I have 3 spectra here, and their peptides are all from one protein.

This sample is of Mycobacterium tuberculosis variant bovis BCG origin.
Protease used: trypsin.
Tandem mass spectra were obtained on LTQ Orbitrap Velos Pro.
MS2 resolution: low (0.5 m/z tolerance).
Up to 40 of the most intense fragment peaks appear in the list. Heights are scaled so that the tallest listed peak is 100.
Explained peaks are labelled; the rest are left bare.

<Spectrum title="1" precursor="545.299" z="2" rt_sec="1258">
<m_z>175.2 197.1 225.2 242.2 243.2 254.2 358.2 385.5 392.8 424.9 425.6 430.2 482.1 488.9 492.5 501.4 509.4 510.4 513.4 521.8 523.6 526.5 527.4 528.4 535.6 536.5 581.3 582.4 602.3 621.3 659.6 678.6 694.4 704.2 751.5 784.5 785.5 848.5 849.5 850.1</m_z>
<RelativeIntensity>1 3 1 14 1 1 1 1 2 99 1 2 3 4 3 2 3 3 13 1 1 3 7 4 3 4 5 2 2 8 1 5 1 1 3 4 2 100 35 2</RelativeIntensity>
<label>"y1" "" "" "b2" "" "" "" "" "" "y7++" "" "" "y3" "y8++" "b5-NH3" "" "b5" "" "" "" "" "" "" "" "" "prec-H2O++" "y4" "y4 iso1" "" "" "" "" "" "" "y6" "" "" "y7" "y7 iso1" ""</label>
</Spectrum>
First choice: LKPGIVM(ox)C(cam)R, 99%

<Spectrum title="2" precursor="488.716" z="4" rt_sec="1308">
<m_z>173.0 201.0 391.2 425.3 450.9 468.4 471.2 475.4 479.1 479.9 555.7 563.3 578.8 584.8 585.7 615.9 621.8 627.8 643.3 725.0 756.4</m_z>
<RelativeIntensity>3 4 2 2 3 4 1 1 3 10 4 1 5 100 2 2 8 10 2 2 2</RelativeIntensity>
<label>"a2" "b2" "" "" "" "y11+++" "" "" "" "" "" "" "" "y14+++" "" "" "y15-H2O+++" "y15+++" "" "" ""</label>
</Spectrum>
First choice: AESFDEM(ox)RHAEEITDR, 98%

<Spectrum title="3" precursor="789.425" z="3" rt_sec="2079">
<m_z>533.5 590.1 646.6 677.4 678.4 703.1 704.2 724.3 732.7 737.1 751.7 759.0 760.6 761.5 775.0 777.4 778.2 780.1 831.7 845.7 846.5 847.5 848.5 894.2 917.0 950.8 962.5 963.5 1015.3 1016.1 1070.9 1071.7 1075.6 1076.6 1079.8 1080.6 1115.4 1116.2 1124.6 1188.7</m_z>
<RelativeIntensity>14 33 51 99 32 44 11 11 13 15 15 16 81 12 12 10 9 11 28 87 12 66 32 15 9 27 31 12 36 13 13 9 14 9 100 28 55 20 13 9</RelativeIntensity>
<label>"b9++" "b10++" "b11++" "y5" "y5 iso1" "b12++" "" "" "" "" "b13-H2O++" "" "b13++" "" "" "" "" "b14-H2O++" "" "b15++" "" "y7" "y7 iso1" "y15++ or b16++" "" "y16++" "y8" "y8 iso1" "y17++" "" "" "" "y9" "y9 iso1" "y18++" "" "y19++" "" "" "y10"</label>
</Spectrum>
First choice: HAEEITDRILLLDGLPNYQR, 99%

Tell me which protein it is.
Bacterioferritin BfrA (bfr, P9WPQ9).

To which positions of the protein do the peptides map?
AESFDEMRHAEEITDR (46-61), HAEEITDRILLLDGLPNYQR (54-73), LKPGIVMCR (101-109).

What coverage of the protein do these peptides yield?
Sequence coverage is 23% (37 of 159 residues).